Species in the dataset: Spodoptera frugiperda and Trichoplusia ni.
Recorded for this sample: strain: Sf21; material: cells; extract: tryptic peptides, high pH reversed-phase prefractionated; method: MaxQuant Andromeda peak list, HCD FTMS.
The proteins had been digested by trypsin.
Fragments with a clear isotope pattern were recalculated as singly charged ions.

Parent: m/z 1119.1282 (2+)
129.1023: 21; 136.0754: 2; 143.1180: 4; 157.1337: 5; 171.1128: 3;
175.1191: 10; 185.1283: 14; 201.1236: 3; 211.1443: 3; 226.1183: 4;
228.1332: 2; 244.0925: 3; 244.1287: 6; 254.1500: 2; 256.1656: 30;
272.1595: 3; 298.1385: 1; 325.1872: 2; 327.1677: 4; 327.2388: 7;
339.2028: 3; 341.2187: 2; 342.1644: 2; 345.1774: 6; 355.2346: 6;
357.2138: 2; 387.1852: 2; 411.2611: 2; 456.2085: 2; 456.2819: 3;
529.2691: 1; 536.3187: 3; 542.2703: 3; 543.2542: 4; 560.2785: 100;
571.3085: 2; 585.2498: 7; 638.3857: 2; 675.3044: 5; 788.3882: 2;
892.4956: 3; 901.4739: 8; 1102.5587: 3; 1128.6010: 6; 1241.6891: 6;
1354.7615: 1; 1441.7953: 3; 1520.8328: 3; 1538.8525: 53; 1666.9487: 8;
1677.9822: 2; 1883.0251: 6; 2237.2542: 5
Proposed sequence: ALAVTDKPSIINILIDPSSNR
Estimated probability: 99%
Modified residues: none; Calculated mass: 2236.2427 Da; Error: -0.4 ppm; Matched intensity: 84%; Cleavages seen: 15 of 20; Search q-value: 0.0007; Protein match: 2-hydroxyacyl-CoA lyase (LOC118271809, A0A9R0ELX8); Protein positions: 560-580; Organism: Spodoptera frugiperda
Fragment ions: 560.2785 (y5), 1538.8525 (y14), 256.1656 (b3), 185.1283 (b2), 175.1191 (y1), 1666.9487 (y15), 901.4739 (y8), 327.2388 (a4), 345.1774 (int(TDK)), 1128.6010 (y10), 355.2346 (b4), 1241.6891 (y11), 1883.0251 (y17), 244.1287 (int(DK)), 2237.2542 (prec), 157.1337 (a2), 675.3044 (y6), 143.1180 (int(AV-28)), 327.1677 (int(TDK-18)), 543.2542 (y5-17), 1441.7953 (y13), 171.1128 (int(AV)), 272.1595 (int(AVT)), 201.1236 (int(VT)), 456.2819 (b5), 1520.8328 (y14-18), 542.2703 (y5-18), 788.3882 (y7), 1677.9822 (b16), 387.1852 (int(AVTD)), 254.1500 (int(AVT-18)), 571.3085 (b6), 638.3857 (int(PSIINI)), 411.2611 (int(PSII)), 228.1332 (int(IN)), 341.2187 (int(IIN)), 1354.7615 (y12)